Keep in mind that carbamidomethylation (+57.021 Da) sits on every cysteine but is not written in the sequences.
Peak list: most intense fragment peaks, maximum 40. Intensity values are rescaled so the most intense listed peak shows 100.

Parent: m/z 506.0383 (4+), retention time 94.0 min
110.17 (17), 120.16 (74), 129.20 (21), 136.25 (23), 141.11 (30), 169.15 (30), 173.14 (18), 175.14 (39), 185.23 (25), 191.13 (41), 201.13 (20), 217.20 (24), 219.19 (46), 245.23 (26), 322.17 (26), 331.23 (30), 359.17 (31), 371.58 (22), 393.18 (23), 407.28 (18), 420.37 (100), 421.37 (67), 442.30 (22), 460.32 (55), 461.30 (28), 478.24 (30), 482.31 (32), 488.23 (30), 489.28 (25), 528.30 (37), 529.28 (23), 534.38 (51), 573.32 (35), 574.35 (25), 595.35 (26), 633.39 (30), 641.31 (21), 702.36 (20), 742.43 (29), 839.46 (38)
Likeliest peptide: LVDNGAIAFIPAPFLHAVR (confidence 0.90)
PTMs: none | Theoretical neutral mass: 2020.1258 Da | Precursor error: -0.9 ppm | Bonds covered: 6 of 18 | Stretches of unproven order: L1-A12, A17-V18
Assignments: Imm-H (110.17); Imm-F (120.16); y3^2 (173.14); y1 (175.14); a2 (185.23); y7^2 (420.37); b4 or b9-H2O^2 (442.30); y4 (482.31); y5 (595.35); y6 (742.43); y7 (839.46)

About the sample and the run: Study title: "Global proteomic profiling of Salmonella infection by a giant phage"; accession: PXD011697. Material from Salmonella phage SPN3US was analysed. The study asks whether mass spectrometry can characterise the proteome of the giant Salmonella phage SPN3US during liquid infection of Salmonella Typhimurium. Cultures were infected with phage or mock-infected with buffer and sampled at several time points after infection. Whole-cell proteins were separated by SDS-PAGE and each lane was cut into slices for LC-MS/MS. Recorded for this sample: material: cells; medium: M9CA medium with glucose. Peptides were produced with trypsin as the protease. Instrument = Orbitrap Fusion Lumos. The fragment scans are low resolution (about ±0.5 m/z).